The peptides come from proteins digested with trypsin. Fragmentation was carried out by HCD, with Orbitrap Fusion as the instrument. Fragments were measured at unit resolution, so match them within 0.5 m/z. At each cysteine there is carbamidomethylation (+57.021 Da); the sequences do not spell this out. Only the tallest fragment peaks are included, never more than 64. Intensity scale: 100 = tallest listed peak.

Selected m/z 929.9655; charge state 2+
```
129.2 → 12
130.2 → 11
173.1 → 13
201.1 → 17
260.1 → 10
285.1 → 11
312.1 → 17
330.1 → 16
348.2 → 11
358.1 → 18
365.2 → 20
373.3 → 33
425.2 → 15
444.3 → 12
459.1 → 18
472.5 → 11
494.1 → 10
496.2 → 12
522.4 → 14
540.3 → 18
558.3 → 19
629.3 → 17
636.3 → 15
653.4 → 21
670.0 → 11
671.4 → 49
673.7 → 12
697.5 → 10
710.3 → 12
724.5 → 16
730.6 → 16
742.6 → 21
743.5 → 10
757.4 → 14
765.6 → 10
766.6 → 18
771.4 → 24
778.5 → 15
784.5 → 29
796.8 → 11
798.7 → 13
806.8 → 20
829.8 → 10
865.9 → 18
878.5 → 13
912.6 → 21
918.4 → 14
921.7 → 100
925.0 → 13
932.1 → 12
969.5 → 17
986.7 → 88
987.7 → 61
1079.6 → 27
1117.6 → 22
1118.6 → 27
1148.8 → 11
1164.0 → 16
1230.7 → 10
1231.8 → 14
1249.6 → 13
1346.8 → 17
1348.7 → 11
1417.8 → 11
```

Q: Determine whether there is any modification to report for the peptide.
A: No, none.

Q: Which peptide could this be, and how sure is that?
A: EAELADLMPVKENAGSGK 99%

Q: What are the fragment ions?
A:
- 129.2: y1-H2O
- 173.1: a2
- 201.1: b2
- 312.1: b3-H2O
- 330.1: b3
- 348.2: y4
- 425.2: b4-H2O
- 494.1: y10++
- 496.2: b5-H2O
- 629.3: b6
- 673.7: y13++
- 724.5: b7-H2O
- 742.6: b7
- 743.5: b7 isotope
- 765.6: y15++
- 969.5: y10-NH3
- 986.7: y10
- 987.7: y10 isotope
- 1117.6: y11
- 1230.7: y12

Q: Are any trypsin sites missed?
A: Yes; the enzyme missed 1, after K11.